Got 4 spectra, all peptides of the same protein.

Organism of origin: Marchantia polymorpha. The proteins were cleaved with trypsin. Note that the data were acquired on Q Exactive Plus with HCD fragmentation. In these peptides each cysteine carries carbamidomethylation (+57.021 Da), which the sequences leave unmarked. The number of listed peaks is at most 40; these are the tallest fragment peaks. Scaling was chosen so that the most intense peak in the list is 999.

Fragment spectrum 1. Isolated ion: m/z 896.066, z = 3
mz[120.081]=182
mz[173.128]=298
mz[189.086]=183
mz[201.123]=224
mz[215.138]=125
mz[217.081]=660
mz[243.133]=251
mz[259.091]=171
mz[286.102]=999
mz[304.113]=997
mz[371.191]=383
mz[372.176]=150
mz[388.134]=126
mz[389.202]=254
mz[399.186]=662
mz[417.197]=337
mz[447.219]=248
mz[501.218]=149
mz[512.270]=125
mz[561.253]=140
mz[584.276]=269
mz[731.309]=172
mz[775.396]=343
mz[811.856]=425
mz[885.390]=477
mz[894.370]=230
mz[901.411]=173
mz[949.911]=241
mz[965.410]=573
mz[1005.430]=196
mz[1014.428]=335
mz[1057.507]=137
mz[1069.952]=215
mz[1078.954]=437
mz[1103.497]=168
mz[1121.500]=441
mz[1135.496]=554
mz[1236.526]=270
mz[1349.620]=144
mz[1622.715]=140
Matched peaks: 120.081 is Imm-F, 173.128 is SI-CO internal, 189.086 is a2, 201.123 is SI internal, 215.138 is LE-CO internal, 217.081 is b2, 243.133 is LE internal, 259.091 is EE internal, 286.102 is b3-H2O, 304.113 is b3, 372.176 is LEE internal, 388.134 is EEE internal, 389.202 is a4, 399.186 is b4-H2O, 417.197 is b4, 447.219 is y4, 501.218 is LEEE internal, 512.270 is b5-H2O, 561.253 is y10++, 584.276 is y5, 731.309 is y6, 811.856 is y15++, 885.390 is y16++, 894.370 is y7, 901.411 is y8-CH4SO, 949.911 is y17++, 965.410 is y8, 1005.430 is y18-H2O++, 1014.428 is y18++, 1057.507 is y10-CH4SO, 1069.952 is y19-H2O++, 1078.954 is y19++, 1103.497 is y20-CH4SO++, 1121.500 is b10, 1135.496 is y20++, 1236.526 is y11, 1349.620 is y12
Best match: TDSILEEEFGTDLDGVAYM[Oxidation]HGQDK - 0.99

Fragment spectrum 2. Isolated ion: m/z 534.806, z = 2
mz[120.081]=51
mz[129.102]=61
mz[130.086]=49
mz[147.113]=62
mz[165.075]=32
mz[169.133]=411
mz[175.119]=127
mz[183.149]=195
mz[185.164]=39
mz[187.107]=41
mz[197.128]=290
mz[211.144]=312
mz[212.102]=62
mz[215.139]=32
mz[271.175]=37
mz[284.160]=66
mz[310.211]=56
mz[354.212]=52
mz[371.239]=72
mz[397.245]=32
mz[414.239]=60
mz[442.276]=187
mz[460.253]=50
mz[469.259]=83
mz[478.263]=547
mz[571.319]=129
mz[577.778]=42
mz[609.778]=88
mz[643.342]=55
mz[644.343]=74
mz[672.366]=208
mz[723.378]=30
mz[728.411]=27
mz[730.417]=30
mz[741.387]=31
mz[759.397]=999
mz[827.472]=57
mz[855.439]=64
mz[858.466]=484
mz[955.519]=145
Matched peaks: 169.133 is PV-CO internal, 175.119 is y1, 183.149 is a2, 187.107 is VS internal, 197.128 is PV internal, 211.144 is b2, 284.160 is PVS internal, 310.211 is b3, 354.212 is y3-NH3, 371.239 is y3, 397.245 is b4, 442.276 is y4, 469.259 is y9-H2O++, 478.263 is y9++, 571.319 is y5, 672.366 is y6, 741.387 is y7-H2O, 759.397 is y7, 858.466 is y8, 955.519 is y9
Best match: LPVSTEAPVR - 0.99

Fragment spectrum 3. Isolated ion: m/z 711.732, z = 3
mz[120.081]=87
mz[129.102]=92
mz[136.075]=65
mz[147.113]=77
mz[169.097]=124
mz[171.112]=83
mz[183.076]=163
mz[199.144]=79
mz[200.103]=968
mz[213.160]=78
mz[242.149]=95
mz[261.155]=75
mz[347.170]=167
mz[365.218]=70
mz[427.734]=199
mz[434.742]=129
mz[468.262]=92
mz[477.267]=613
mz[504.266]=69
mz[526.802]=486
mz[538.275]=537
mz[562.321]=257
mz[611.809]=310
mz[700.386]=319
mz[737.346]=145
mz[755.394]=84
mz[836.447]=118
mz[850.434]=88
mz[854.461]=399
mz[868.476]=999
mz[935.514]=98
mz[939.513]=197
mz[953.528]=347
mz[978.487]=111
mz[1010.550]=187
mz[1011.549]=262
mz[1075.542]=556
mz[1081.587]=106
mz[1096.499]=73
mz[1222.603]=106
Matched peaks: 129.102 is y1-H2O, 147.113 is y1, 169.097 is PA internal, 171.112 is AV internal, 199.144 is VV internal, 242.149 is VAA internal, 365.218 is PAPV internal, 427.734 is b8++, 434.742 is y8++, 468.262 is b9-H2O++, 477.267 is b9++, 504.266 is y4, 526.802 is b10++, 562.321 is b11++, 700.386 is y6, 755.394 is b7, 836.447 is b8-H2O, 854.461 is b8, 868.476 is y8, 935.514 is b9-H2O, 939.513 is y9, 953.528 is b9, 1010.550 is y10, 1081.587 is y11
Best match: ETKVEPAVVVAAAPAPVVEEK - 0.99
Likely co-fragmented peptide: AQFPGAISM[Oxidation]EIGGK/2 at m/z 711.36, with 200.103 is b2, 261.155 is y3, 347.170 is b3, 737.346 is y7, 850.434 is y8, 978.487 is y10, 1075.542 is y11

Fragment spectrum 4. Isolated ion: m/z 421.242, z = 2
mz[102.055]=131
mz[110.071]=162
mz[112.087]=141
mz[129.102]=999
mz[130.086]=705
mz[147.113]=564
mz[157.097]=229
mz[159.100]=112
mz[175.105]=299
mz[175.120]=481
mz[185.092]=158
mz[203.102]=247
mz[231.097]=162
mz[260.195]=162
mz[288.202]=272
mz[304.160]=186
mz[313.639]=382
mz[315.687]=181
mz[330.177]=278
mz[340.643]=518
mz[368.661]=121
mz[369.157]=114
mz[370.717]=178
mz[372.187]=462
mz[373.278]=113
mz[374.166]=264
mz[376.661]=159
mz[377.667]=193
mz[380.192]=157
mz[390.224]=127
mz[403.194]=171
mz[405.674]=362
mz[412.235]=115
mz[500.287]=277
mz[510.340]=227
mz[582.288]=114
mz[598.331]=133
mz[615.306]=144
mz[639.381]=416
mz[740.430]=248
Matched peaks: 102.055 is Imm-E, 110.071 is Imm-H, 129.102 is y1-H2O, 130.086 is y1-NH3, 147.113 is y1, 175.105 is a2, 185.092 is b2-H2O, 203.102 is b2, 260.195 is y2, 370.717 is y6++, 373.278 is y3, 380.192 is EHL internal, 412.235 is precursor-H2O++, 510.340 is y4, 582.288 is b5, 639.381 is y5, 740.430 is y6
Best match: TTEHLLK - 0.99

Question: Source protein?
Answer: CRAL-TRIO domain-containing protein (AXG93_725s1190, A0A176WE05).

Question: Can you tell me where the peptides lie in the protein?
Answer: ETKVEPAVVVAAAPAPVVEEK (358-378), TDSILEEEFGTDLDGVAYMHGQDK (478-501), TTEHLLK (633-639), LPVSTEAPVR (726-735).

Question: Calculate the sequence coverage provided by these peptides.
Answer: The covered part amounts to 62 of 769 residues (8%).